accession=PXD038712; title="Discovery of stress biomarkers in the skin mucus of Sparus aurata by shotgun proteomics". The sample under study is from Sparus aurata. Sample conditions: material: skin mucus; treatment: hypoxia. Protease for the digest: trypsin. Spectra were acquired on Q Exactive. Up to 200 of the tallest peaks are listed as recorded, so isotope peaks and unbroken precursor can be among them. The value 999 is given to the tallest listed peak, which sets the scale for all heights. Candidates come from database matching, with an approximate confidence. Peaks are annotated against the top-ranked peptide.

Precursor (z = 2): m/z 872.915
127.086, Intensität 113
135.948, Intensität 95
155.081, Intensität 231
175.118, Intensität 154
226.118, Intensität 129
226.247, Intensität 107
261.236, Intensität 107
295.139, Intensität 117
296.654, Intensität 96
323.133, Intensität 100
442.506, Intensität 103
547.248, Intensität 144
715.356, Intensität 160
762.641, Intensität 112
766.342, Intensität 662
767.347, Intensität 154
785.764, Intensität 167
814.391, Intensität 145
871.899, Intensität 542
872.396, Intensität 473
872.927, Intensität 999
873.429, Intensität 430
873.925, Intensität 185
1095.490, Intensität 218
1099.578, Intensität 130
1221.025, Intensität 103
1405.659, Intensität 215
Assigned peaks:
y6	766.342
y9	1095.490
y12	1405.659
b2	155.081
b3	226.118
b4-NH3	323.133
a2	127.086
y6 13C	767.347
Potential peptides: {"GPANPNVESIPFEDMK": "90%"}
PTMs: none
Molecular formula: C76H117N19O26S
Intensity explained: 29%
Bonds covered: 5 of 15
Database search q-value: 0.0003
Taxon: Sparus aurata
Observed mass: 1743.815 Da
Order not fixed by the main ion series: G1-P2, P5-V7, E8-I10, P11-K16